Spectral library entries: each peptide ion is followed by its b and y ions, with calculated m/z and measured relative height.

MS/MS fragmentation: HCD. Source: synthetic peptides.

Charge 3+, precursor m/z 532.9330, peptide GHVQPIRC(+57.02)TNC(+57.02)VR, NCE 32
175.119 40 (y1+)
195.088 470 (b2+)
294.156 130 (b3+)
422.215 40 (b4+)
483.224 10 (y7++)
548.261 10 (y4+)
588.292 380 (y9++)
649.309 20 (y5+)
652.322 500 (y10++)
701.856 1000 (y11++)
809.339 30 (y6+)

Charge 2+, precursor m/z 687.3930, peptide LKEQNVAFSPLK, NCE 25
147.113 111 (y1+)
242.186 444 (b2+)
357.250 333 (y3+)
371.229 111 (b3+)
444.282 333 (y4+)
591.350 111 (y5+)
630.851 556 (y11++)
662.387 444 (y6+)
712.399 111 (b6+)
761.456 111 (y7+)
875.499 222 (y8+)
930.504 111 (b8+)
1003.557 333 (y9+)
1017.536 222 (b9+)
1132.600 1000 (y10+)

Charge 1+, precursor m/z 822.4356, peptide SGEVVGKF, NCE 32
145.061 100 (b2+)
274.103 1000 (b3+)
294.181 290 (y2+)
351.203 510 (y3+)
373.172 950 (b4+)
450.271 350 (y4+)
472.240 230 (b5+)
529.262 60 (b6+)
549.340 70 (y5+)
657.357 30 (b7+)